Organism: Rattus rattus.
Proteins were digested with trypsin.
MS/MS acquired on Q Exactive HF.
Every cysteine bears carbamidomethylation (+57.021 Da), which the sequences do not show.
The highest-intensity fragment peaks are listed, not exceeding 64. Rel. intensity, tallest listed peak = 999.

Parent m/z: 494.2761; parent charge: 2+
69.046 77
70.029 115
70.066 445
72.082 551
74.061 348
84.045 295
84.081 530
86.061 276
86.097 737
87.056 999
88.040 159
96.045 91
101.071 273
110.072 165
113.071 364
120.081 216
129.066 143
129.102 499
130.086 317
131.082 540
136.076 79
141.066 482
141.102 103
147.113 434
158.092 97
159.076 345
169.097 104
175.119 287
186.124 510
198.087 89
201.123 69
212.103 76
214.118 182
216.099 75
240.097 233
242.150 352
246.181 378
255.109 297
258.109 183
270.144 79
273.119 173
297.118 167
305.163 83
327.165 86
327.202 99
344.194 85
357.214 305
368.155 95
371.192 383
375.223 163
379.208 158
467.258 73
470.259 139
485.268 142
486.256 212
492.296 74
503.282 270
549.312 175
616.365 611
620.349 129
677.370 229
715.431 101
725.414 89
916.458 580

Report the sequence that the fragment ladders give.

For the precursor at m/z 494.2761 in charge state 2+, the neutral mass is 986.538 Da.

y series read C-terminus first; origin at water plus a proton (19.018):
y1 147.113: +128.095 = K
y2 246.181: +99.068 = V
y3 375.223: +129.042 = E
y4 503.282: +128.059 = Q
y5 616.365: +113.083 = L/I
y6 715.431: +99.066 = V
What is left from the last y ion to MH+: 272.11 = a gap (residues unknown)

b series, read from the N-terminus, beginning at a proton (1.007):
b2 159.076: +158.069 = a gap, perhaps A + S, or G + T
b3 273.119: +114.043 = N
b5 485.268: +212.149 = a gap, perhaps L/I + V

Result: <158.069>NVLQEVK, incomplete where a mass is shown. Each L may be isoleucine.

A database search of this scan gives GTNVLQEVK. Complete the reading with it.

The gap of 158.069 is GT, calculated 158.069.
Calculated mass 986.540 Da; observed 986.538 Da.

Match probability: 99%
Peak assignments:
147.113 → y1
246.181 → y2
375.223 → y3
503.282 → y4
616.365 → y5
715.431 → y6
159.076 → b2
273.119 → b3
485.268 → b5
129.102 → y1-H2O
130.086 → y1-NH3
357.214 → y3-H2O
486.256 → y4-NH3
141.066 → b2-H2O
255.109 → b3-H2O
467.258 → b5-H2O
131.082 → a2
327.202 → int NVL
371.192 → int LQE
470.259 → int VLQE
72.082 → V immonium
74.061 → T immonium
84.045 → E-H2O immonium
84.081 → K-NH3 immonium
86.097 → L/I immonium
87.056 → N immonium
101.071 → Q immonium